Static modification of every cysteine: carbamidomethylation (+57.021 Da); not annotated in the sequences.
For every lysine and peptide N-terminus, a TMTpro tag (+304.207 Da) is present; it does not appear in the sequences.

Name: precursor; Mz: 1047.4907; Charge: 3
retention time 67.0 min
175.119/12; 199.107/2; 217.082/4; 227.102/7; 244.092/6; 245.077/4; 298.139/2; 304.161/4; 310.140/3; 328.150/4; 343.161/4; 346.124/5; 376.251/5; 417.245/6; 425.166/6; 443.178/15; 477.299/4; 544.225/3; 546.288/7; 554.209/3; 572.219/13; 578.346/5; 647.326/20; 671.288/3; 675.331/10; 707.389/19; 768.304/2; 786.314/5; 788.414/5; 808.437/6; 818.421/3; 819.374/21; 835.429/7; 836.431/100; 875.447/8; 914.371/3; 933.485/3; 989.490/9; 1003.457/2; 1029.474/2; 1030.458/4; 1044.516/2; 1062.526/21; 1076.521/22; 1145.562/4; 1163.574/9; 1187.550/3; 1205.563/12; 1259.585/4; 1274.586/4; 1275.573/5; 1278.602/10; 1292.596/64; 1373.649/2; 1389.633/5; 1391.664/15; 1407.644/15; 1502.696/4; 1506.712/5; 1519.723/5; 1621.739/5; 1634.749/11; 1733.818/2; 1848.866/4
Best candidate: ATTEEPETDEVDQVSESNSIEELER
Estimated confidence: 0.99
Molecular formula: C122[13C]7H207N31[15N]2O57
Theoretical neutral mass: 3139.4489 Da
Precursor mass error: +0.4 ppm
Explained intensity: 86%
Protein match: STE20-like serine/threonine-protein kinase (Slk, O08815)
Residues: 631-655
Taxon: Rattus norvegicus
Observed mass: 3139.450 Da
Order taken from the database: none
Peak identities: b5 at 836.43, y11 at 1292.60, y9 at 1076.52, b7 at 1062.53, b4 at 707.39, y12 at 1391.66, b10 at 1407.64, internal-PETD at 443.18, internal-PETDE at 572.22, y1 at 175.12, y10 at 1205.56, y14 at 1634.75, y5 at 675.33, b9 at 1278.60, b8 at 1163.57, y8 at 989.49, y7 at 875.45, internal-EP at 227.10, y4 at 546.29, a5 at 808.44, y3 at 417.25, internal-DQ at 244.09, internal-ETD at 346.12, b11 at 1506.71, b10-H2O at 1389.63, b1 at 376.25, b3 at 578.35, y13 at 1519.72, y6 at 788.41, y11-NH3 at 1275.57, b12 at 1621.74, internal-DE at 245.08, internal-TD at 217.08, internal-PET at 328.15, y2 at 304.16, b2 at 477.30, b8-H2O at 1145.56, b14 at 1848.87, y13-NH3 at 1502.70, y11-H2O at 1274.59, internal-VDQ at 343.16, internal-PET-H2O at 310.14, b6 at 933.49, internal-PETDEV at 671.29, b5-H2O at 818.42, y10-H2O at 1187.55, b7-H2O at 1044.52, internal-EP-CO at 199.11, y12-H2O at 1373.65, y15 at 1733.82

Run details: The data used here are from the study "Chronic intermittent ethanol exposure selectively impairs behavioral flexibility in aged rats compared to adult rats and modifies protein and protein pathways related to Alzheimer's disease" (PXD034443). Origin (species): Rattus norvegicus. Digested with trypsin. Source instrument: Q Exactive HF.